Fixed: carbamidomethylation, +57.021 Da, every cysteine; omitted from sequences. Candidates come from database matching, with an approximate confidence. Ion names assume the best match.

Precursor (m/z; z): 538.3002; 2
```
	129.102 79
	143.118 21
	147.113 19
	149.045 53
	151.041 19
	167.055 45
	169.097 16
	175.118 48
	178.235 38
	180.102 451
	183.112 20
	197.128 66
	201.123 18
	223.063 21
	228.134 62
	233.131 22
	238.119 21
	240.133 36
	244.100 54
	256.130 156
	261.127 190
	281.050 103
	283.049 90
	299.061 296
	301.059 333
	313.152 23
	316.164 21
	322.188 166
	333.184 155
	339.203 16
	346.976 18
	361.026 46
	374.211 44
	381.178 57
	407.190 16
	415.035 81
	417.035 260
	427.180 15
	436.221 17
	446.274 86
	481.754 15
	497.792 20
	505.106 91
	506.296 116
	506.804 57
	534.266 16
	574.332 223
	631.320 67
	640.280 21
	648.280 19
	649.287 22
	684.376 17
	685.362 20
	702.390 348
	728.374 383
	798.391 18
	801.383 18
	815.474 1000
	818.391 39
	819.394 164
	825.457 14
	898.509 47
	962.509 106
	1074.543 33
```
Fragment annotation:
- 175.12: y1 +R
- 446.27: y4 +LSA
- 574.33: y5 +Q
- 702.39: y6 +Q
- 815.47: y7 +L
- 962.51: y8 +M[Oxidation]
- 481.75: y8 2+
- 261.13: b2 +IM[Oxidation]
- 374.21: b3 +L
- 316.16: y3-NH3
- 684.38: y6-H2O
- 685.36: y6-NH3
- 898.51: y8-CH4SO
- 197.13: b2-CH4SO
- 233.13: a2
Best candidate: IM[Oxidation]LQQLSAR
Conf.: confident, 99%
PTMs: oxidation on M2 | Precursor error: +0.3 ppm | Intensity explained: 36% | Bonds covered: 6 of 8 | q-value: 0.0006 | Source protein: RISC-loading complex subunit tarbp2-like isoform X1 (LOC113508570, A0A7E5X506)

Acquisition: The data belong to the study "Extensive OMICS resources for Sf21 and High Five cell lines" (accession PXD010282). Species listed for the study: Spodoptera frugiperda and Trichoplusia ni. enzyme=trypsin. Fragment peaks have been charge-reduced to 1+ wherever their charge could be determined.